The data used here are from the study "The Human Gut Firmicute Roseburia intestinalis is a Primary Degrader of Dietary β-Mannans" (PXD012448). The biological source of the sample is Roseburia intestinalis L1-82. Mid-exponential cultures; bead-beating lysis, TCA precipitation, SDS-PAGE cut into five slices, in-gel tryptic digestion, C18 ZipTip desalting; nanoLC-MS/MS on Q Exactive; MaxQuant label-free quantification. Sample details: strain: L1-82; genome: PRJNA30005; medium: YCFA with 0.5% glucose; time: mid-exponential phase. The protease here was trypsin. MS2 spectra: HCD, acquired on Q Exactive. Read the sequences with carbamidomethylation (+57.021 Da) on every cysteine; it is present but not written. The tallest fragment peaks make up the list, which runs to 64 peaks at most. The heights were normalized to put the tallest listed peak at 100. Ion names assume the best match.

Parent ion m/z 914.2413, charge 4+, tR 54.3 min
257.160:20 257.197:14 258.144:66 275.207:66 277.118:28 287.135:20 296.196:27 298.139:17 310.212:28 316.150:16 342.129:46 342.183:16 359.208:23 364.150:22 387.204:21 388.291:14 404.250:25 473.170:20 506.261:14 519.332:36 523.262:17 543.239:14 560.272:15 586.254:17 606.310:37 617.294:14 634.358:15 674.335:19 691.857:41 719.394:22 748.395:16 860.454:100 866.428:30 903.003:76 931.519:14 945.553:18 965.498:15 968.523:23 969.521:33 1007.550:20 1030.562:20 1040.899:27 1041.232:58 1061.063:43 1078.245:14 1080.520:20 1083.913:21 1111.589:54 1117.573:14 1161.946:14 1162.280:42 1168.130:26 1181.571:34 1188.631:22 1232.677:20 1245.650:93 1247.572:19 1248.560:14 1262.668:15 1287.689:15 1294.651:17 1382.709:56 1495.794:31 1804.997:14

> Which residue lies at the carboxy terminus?
K (lysine).

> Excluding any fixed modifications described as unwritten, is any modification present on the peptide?
None to report.

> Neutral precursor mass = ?
It comes to 3652.936 Da, via (m/z − 1.00728) × 4.

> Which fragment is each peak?
275.207 (y(2)), 388.291 (y(3)), 519.332 (y(4)), 634.358 (y(5)), 860.454 (y(7)), 1030.562 (y(9)), 1188.631 (y(11)), 1245.650 (y(12)), 1382.709 (y(13)), 691.857 (y(13)^2), 1495.794 (y(14)), 1804.997 (y(17)), 903.003 (y(17)^2), 968.523 (y(18)^2), 1061.063 (y(20)^2), 1111.589 (y(21)^2), 1168.130 (y(22)^2), 969.521 (y(27)^3), 1040.899 (y(29)^3), 1083.913 (y(30)^3), 1161.946 (y(32)^3), 258.144 (b(3)), 257.197 (y(2)-18), 1287.689 (y(24)-17^2), 387.204 (b(4)-18), 617.294 (b(6)-18), 257.160 (QK internal), 277.118 (FE internal), 287.135 (TGQ internal), 298.139 (LDS-18 internal), 310.212 (PLV internal), 316.150 (LDS internal), 342.129 (PED internal), 342.183 (MPL internal), 364.150 (SFE internal), 473.170 (PEDM internal), 586.254 (PEDMI internal), 1041.232 (y(29)^3 13C), 1162.280 (y(32)^3 13C)

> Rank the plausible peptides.
GLSFETLDSIQKLTGQMPLVLHGGTGIPEDMIKK
Reliability: high, 99%

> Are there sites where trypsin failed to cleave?
2 skipped, after K12 and K33.

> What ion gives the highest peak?
For m/z 860.454, the assignment is y(7): the last 7 residues (PEDMIKK), charge 1+.

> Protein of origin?
Fructose-1,6-bisphosphate aldolase, class II (fba, C7G5D8), residues 186 to 219.